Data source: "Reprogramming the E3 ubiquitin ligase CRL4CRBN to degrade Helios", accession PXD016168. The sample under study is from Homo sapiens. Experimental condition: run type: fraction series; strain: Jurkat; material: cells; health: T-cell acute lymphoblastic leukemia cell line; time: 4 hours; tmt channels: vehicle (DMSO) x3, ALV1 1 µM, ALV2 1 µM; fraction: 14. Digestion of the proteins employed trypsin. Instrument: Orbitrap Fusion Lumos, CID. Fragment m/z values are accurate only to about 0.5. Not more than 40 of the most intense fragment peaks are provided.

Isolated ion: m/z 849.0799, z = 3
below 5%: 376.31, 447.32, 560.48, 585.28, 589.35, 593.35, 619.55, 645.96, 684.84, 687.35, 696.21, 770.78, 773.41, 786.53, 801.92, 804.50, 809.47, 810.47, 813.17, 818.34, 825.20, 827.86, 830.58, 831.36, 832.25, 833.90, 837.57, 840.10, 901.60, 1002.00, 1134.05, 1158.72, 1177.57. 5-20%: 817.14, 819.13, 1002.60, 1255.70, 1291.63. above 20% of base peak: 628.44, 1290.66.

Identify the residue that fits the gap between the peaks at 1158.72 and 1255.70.
With a residue mass of 97.05, proline (P) matches the gap of 96.98.

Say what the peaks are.
447.32	y2 +AK(+229.16)
901.60	y6
1158.72	y8 +PC(+57.02)
1255.70	y9 +P
628.44	y9++
684.84	y10++ +L
593.35	b3 +(+229.16)-M(+15.99)DT
1177.57	b8
589.35	b8++
1290.66	b9 +L
645.96	b9++
1291.63	b9 13C

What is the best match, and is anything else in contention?
- (+229.16)-M(+15.99)DTPEDQDLPPC(+57.02)PEDIAK(+229.16) - 0.99

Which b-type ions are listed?
b3, b8 and b9.

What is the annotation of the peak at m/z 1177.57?
m/z 1177.57 = b8; the first 8 residues (MDTPEDQD), charge 1+.

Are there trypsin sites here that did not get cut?
No, none.

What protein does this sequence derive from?
Cip1-interacting zinc finger protein (CIZ1, Q9ULV3), residues 223 to 240.